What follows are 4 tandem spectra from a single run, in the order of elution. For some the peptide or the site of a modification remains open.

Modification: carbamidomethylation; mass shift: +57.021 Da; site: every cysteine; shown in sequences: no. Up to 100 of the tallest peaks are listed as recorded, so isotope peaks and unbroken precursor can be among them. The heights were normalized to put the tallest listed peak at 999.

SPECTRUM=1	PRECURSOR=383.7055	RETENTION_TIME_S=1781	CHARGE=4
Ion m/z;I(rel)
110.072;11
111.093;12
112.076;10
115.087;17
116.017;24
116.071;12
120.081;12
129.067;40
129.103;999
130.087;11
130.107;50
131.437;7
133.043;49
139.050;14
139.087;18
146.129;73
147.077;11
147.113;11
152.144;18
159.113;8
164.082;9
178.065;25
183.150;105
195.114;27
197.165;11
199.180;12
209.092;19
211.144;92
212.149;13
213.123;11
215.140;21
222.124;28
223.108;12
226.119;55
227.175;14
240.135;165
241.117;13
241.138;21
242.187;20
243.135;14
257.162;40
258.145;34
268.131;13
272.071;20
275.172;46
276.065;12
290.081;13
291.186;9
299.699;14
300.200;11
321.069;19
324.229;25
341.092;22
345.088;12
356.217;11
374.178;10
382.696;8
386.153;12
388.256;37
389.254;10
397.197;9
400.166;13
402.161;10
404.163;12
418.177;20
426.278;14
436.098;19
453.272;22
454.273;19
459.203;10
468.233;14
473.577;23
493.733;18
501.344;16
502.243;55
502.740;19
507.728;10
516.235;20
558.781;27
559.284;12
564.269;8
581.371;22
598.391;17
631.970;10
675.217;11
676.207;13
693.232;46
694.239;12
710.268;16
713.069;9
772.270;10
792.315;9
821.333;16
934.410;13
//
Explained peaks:
| m/z | ion |
|---|---|
| 147.11 | y1 +K |
| 501.34 | y4 +QII |
| 598.39 | y5 +P |
| 299.70 | y5^2 |
| 934.41 | b8 |
| 516.24 | b9^2 +P |
| 129.10 | y1-H2O |
| 130.09 | y1-NH3 |
| 242.19 | y2-H2O |
| 581.37 | y5-NH3 |
| 291.19 | y5-NH3^2 |
| 507.73 | b9-NH3^2 |
| 130.11 | y1-H2O iso1 |
Likeliest peptide: KSQAWSDMPQIIK
Match probability: 0.40
Precursor neutral mass: 1530.793 Da

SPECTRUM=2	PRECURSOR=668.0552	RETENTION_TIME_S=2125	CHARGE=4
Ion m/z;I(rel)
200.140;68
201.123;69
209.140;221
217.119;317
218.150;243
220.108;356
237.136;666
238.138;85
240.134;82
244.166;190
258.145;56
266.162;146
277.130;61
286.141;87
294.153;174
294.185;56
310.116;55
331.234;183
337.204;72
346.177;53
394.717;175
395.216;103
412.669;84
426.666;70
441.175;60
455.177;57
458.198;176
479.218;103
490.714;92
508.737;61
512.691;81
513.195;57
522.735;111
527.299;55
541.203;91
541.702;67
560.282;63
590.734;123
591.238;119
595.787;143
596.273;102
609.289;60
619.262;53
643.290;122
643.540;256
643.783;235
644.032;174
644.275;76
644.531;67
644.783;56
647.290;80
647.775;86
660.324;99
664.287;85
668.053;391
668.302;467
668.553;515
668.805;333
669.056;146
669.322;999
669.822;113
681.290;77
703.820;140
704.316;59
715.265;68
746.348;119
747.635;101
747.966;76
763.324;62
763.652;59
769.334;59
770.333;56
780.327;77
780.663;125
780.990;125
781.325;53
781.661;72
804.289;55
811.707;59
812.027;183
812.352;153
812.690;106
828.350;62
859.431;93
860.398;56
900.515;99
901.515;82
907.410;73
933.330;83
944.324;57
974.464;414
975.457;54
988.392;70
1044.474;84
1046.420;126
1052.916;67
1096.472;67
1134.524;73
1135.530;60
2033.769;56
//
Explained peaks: none
Likeliest peptide: no peptide assigned
Precursor neutral mass: 2668.192 Da

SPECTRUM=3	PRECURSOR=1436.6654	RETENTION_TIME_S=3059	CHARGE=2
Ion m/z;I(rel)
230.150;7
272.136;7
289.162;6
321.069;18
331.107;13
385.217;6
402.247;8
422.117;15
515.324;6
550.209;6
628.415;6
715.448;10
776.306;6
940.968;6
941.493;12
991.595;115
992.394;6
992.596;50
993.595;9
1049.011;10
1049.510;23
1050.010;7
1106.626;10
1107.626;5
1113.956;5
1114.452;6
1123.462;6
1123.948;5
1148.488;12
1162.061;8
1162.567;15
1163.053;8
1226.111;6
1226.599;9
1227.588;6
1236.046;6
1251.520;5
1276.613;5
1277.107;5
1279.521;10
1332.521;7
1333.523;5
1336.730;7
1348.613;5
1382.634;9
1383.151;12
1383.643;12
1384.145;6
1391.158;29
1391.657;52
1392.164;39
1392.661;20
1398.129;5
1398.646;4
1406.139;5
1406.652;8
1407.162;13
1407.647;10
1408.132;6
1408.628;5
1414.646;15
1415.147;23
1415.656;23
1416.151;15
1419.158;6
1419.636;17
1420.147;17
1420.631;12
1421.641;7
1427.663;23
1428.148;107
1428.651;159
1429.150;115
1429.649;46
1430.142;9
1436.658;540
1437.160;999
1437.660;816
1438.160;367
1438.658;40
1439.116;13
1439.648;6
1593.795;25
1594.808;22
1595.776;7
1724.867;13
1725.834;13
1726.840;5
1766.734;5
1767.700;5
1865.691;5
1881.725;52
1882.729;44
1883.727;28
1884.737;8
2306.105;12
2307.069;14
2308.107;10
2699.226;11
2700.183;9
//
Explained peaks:
| m/z | ion |
|---|---|
| 289.16 | y2 +NR |
| 402.25 | y3 +L |
| 515.32 | y4 +I |
| 628.42 | y5 +L |
| 715.45 | y6 +S |
| 991.60 | y8 +YL |
| 1106.63 | y9 +D |
| 1336.73 | y11 +TE |
| 1593.80 | y13 +PC |
| 1724.87 | y14 +M |
| 940.97 | y15^2 +R |
| 1049.01 | y17^2 +SE |
| 1162.06 | y19^2 +PE |
| 1226.11 | y20^2 +K |
| 1276.61 | y21^2 +T |
| 321.07 | b2 +CC |
| 422.12 | b3 +T |
| 550.21 | b4 +K |
| 776.31 | b6 +PE |
| 992.39 | b8 +SE |
| 1148.49 | b9 +R |
| 1279.52 | b10 +M |
| 1766.73 | b14 |
| 1881.73 | b15 +D |
| 1236.05 | b20^2 |
| 272.14 | y2-NH3 |
| 385.22 | y3-NH3 |
| 2306.11 | y19-NH3 |
| 1113.96 | b18-H2O^2 |
| 1427.66 | prec-H2O^2 |
| 1428.15 | prec-NH3^2 |
| 1436.66 | prec^2 |
| 230.15 | int TK |
| 992.60 | y8 iso1 |
| 993.60 | y8 iso2 |
| 1049.51 | y17^2 iso1 |
| 1050.01 | y17^2 iso2 |
| 1107.63 | y9 iso1 |
| 1114.45 | b18-H2O^2 iso1 |
| 1162.57 | y19^2 iso1 |
| 1277.11 | y21^2 iso1 |
| 1428.65 | prec-NH3^2 iso1 |
| 1429.15 | prec-NH3^2 iso2 |
| 1429.65 | prec-NH3^2 iso3 |
| 1437.16 | prec^2 iso1 |
| 1437.66 | prec^2 iso2 |
| 1438.16 | prec^2 iso3 |
| 1594.81 | y13 iso1 |
| 1882.73 | b15 iso1 |
| 1883.73 | b15 iso2 |
| 1884.74 | b15 iso3 |
Likeliest peptide: CCTKPESERMPCTEDYLSLILNR
Match probability: 0.99
Precursor error: +4.8 ppm
Share of listed intensity explained: 86%
Precursor neutral mass: 2871.316 Da

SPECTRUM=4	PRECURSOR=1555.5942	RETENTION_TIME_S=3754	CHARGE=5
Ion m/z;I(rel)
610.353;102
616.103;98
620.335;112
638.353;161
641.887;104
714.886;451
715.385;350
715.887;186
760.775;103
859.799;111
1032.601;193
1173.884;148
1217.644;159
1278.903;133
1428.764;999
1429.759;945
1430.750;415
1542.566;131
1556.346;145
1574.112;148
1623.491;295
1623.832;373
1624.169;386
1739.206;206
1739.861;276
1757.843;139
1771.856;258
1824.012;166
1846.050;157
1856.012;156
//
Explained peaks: none
Likeliest peptide: none found
Precursor neutral mass: 7772.935 Da

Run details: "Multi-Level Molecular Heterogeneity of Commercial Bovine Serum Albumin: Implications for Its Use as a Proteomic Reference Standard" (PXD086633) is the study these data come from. This sample is of Bos taurus origin. Recorded for this sample: material: commercial serum albumin preparation; commercial source: VWR; extract: reduced, carbamidomethylated, trypsin digest. The proteins underwent trypsin digestion. MS2 spectra: HCD, acquired on Q Exactive.